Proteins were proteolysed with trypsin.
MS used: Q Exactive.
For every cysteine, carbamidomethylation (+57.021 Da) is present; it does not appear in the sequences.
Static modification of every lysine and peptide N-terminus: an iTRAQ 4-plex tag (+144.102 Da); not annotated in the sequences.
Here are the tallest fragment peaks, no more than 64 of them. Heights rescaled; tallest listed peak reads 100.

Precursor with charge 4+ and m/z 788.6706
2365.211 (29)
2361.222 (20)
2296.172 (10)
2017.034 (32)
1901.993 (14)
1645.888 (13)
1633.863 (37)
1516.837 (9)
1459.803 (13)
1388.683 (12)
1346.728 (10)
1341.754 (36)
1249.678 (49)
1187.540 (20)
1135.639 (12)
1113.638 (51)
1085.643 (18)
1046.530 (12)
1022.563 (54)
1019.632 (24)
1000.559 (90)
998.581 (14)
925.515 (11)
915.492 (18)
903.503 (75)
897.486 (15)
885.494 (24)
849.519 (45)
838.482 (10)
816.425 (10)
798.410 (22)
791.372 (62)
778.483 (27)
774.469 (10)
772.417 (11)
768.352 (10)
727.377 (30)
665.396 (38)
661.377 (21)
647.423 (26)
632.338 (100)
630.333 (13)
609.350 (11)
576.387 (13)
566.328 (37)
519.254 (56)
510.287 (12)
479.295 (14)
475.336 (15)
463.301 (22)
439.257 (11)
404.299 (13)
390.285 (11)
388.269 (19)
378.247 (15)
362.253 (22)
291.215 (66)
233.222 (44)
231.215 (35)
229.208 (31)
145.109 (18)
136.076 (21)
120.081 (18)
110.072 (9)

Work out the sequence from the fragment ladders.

The precursor ion (m/z 788.6706, charge 4+) has a neutral mass of 3150.653 Da.

From a start of water plus a proton (19.018), the y ions read from the C-terminal end:
y1 291.215: +272.197 = K(+144.10)
y2 404.299: +113.084 = L/I
y3 475.336: +71.037 = A
y 838.482: +363.146 = a stretch of undetermined residues
y 925.515: +87.033 = S
y 1022.563: +97.048 = P
End of the y ladder to MH+: 2129.10 = a stretch of undetermined residues

From a start of one proton (1.007), the b ions read from the N-terminal end:
b 510.287: +509.280 = a stretch of undetermined residues
b 609.350: +99.063 = V
b 772.417: +163.067 = Y
b 885.494: +113.077 = L/I
b 998.581: +113.087 = L/I
b 1135.639: +137.058 = H
b 1249.678: +114.039 = N
b 1346.728: +97.050 = P
b 1459.803: +113.075 = L/I
b 1516.837: +57.034 = G
b 1645.888: +129.051 = E
b 2017.034: +371.146 = a stretch of undetermined residues

Given the precursor mass, the b ion at 2017.034 and the y ion at 1022.563 break bonds that are 113.07 apart: L/I

That gives <gap 509.280>VYLLHNPLGE<gap 371.146>LPS<gap 363.146>ALK; these steps do not settle the rest. Leu and Ile weigh the same, so both are written L.

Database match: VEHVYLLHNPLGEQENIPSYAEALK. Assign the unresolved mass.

[iTRAQ4plex]-VEH accounts for the 509.280 gap (calc. 509.272).
QEN accounts for the 371.146 gap (calc. 371.144).
YAE accounts for the 363.146 gap (calc. 363.143).
Whole peptide: calculated 3150.659 Da, measured 3150.653.

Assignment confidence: 0.98
Ion assignments: 291.22: y1 | 404.30: y2 | 475.34: y3 | 838.48: y6 | 925.52: y7 | 1022.56: y8 | 510.29: b3 | 609.35: b4 | 772.42: b5 | 885.49: b6 | 998.58: b7 | 1135.64: b8 | 1249.68: b9 | 1346.73: b10 | 1459.80: b11 | 1516.84: b12 | 1645.89: b13 | 2017.03: b16 | 2296.17: b19-H2O | 110.07: imm. H | 136.08: imm. Y | 145.11: whole tag